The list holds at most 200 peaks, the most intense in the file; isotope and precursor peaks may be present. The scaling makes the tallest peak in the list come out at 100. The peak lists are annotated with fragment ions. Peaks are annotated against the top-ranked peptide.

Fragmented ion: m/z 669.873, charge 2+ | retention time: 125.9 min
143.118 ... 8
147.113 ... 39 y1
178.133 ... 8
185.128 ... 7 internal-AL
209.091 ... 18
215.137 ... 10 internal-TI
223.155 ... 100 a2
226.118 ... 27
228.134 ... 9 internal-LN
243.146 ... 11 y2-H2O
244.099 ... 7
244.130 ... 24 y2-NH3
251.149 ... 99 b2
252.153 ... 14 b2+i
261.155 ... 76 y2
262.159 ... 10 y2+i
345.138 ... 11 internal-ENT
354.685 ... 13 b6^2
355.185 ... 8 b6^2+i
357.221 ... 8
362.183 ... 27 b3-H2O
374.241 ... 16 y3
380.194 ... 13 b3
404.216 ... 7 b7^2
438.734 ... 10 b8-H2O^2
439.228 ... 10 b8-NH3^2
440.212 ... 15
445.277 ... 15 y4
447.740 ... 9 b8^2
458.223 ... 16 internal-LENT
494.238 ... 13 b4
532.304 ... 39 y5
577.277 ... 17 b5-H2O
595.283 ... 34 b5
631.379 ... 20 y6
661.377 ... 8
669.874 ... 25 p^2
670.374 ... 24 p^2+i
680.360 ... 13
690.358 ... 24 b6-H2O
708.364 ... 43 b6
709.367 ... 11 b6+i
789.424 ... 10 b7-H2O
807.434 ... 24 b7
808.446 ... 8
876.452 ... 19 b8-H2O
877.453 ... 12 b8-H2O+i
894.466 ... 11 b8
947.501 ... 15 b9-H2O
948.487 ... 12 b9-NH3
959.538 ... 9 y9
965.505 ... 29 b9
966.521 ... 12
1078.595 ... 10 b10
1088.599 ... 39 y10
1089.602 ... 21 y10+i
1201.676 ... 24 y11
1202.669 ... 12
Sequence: HLENTIVSALNK (high, 99%)
Formula: C58H99N17O19
Calculated monoisotopic mass: 1337.7303 Da
Share of listed intensity explained: 88%
Bond coverage: 11 of 11
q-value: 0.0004
From protein: Histone-like DNA-binding protein (Rmet_4742, Q1LE22)
Residues: 159-170
Precursor neutral mass: 1337.731 Da
Order not fixed by the main ion series: none

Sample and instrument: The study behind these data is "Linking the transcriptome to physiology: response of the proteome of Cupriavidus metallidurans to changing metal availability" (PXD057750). The origin of the sample is Cupriavidus metallidurans CH34. Conditions of this sample: medium: Tris-buffered mineral salt medium with sodium gluconate. The sample was digested using trypsin. Fragmentation by HCD; spectra measured on Orbitrap Exploris 480.